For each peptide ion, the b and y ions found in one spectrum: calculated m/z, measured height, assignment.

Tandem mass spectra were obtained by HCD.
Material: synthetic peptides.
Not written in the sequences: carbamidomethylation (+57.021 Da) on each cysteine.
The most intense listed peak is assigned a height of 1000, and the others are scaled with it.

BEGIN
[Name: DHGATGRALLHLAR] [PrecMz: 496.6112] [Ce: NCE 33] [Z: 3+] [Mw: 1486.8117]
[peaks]
	127.050 2 <b2^2+>
	175.119 110 <y1>
	246.156 13 <y2>
	248.653 14 <y4^2+>
	253.093 306 <b2>
	310.115 28 <b3>
	348.165 7 <b7^2+>
	359.240 20 <y3>
	381.152 5 <b4>
	383.683 11 <b8^2+>
	440.225 19 <b9^2+>
	496.299 102 <y4>
	503.817 19 <y9^2+>
	554.341 61 <y10^2+>
	565.297 15 <b11^2+>
	589.859 110 <y11^2+>
	609.383 43 <y5>
	618.370 1000 <y12^2+>
	686.900 8 <y13^2+>
	722.467 10 <y6>
	766.359 12 <b8>
	793.504 25 <y7>
	879.443 6 <b9>
	992.527 15 <b10>
END

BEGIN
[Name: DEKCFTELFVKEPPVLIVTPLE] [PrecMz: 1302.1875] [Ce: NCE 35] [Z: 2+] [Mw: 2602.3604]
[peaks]
	148.060 21 <y1>
	245.077 10 <b2>
	261.145 171 <y2>
	358.197 1000 <y3>
	373.172 45 <b3>
	459.245 426 <y4>
	533.202 111 <b4>
	558.313 20 <y5>
	671.397 13 <y6>
	680.271 67 <b5>
	781.319 50 <b6>
	812.390 37 <b13^2+>
	860.916 12 <b14^2+>
	910.361 45 <b7>
	966.992 115 <b16^2+>
	1073.069 48 <b18^2+>
	1077.655 91 <y10>
	1123.593 67 <b19^2+>
	1170.514 71 <b9>
	1269.582 74 <b10>
	1334.793 17 <y12>
	1397.677 17 <b11>
	1433.861 8 <y13>
	1526.720 19 <b12>
END

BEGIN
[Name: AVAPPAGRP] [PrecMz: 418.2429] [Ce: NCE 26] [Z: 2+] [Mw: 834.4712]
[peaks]
	116.071 19 <y1>
	171.113 231 <b2>
	242.150 88 <b3>
	249.145 77 <y5^2+>
	297.672 1000 <y6^2+>
	333.190 70 <y7^2+>
	497.283 434 <y5>
	594.336 399 <y6>
	665.373 271 <y7>
END

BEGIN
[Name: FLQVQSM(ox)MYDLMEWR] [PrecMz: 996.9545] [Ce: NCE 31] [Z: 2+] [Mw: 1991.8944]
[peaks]
	175.119 230 <y1>
	261.160 359 <b2>
	361.198 427 <y2>
	389.218 1000 <b3>
	488.287 162 <b4>
	490.241 209 <y3>
	621.281 281 <y4>
	734.365 418 <y5>
	849.392 320 <y6>
	1012.456 360 <y7>
	1290.532 162 <y9>
	1377.564 342 <y10>
	1505.622 222 <y11>
	1604.691 82 <y12>
END

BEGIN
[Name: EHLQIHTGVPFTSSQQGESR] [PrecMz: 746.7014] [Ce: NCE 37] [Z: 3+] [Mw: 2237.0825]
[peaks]
	175.119 278 <y1>
	262.151 417 <y2>
	267.109 596 <b2>
	379.701 55 <b6^2+>
	380.193 342 <b3>
	430.225 71 <b7^2+>
	448.215 207 <y4>
	458.735 231 <b8^2+>
	508.251 380 <b4>
	576.274 236 <y5>
	612.286 178 <y11^2+>
	621.336 196 <b5>
	704.332 151 <y6>
	758.394 105 <b6>
	791.364 341 <y7>
	878.396 688 <y8>
	916.464 183 <b8>
	979.444 913 <y9>
	1015.532 250 <b9>
	1126.512 384 <y10>
	1223.565 1000 <y11>
	1379.655 74 <y13>
END

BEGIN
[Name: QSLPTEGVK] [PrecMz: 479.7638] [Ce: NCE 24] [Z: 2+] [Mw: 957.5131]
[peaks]
	147.113 171 <y1>
	329.182 76 <b3>
	533.293 16 <y5>
	630.346 1000 <y6>
	812.415 57 <b8>
END

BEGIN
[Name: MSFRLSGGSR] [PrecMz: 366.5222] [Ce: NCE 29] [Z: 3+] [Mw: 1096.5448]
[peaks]
	175.119 45 <y1>
	219.080 12 <b2>
	262.151 7 <y2>
	319.172 12 <y3>
	366.709 53 <y7^2+>
	376.194 54 <y4>
	440.243 216 <y8^2+>
	463.226 72 <y5>
	483.759 1000 <y9^2+>
	522.249 5 <b4>
	576.310 74 <y6>
	635.333 2 <b5>
END

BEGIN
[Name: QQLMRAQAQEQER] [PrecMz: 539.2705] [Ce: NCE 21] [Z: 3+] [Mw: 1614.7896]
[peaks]
	175.119 25 <y1>
	257.124 123 <b2>
	304.162 30 <y2>
	345.164 53 <y5^2+>
	364.697 92 <b6^2+>
	370.208 26 <b3>
	380.683 56 <y6^2+>
	432.220 135 <y3>
	464.245 44 <b8^2+>
	480.231 33 <y8^2+>
	558.281 696 <y9^2+>
	561.263 377 <y4>
	623.802 715 <y10^2+>
	680.344 1000 <y11^2+>
	689.321 281 <y5>
	744.373 84 <y12^2+>
	760.358 328 <y6>
END